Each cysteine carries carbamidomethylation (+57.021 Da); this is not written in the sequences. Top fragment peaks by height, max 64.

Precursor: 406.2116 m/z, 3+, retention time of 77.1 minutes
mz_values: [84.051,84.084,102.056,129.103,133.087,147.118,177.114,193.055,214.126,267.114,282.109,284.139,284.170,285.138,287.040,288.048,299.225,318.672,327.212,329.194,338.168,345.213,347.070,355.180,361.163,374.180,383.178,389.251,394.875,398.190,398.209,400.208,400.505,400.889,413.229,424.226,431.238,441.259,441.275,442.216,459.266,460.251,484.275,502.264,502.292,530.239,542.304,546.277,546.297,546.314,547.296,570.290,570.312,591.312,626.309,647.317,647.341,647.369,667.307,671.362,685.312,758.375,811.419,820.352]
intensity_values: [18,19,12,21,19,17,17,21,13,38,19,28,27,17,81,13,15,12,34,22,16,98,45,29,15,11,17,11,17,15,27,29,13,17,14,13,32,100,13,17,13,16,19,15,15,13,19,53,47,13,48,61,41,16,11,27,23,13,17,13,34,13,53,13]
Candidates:
#1 RGLNETSNPTK (confidence 99%)
Formula: C49H85N17O19 | Calculated mass: 1215.6208 Da | Precursor mass error: -6.4 ppm | Bond coverage: 7 of 10 | Measured neutral mass: 1215.613 Da | Order not shown by the fragments: R1-G2, P9-K11
Fragment matches: 345.213 y3, 546.297 y5, 647.341 y6, 502.264 y9++, 214.126 b2, 327.212 b3, 441.259 b4, 570.290 b5, 758.375 b7, 129.103 y1-H2O, 424.226 b4-NH3, 542.304 a5, 400.208 p-H2O+++, 102.056 immonium E

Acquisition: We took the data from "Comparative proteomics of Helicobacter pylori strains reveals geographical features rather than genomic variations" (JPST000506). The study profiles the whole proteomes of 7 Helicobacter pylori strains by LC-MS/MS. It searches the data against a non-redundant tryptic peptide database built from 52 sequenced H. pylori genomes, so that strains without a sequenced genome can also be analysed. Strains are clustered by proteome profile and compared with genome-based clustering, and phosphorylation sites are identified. Sample conditions: organism: Helicobacter pylori. The proteins had been digested by trypsin.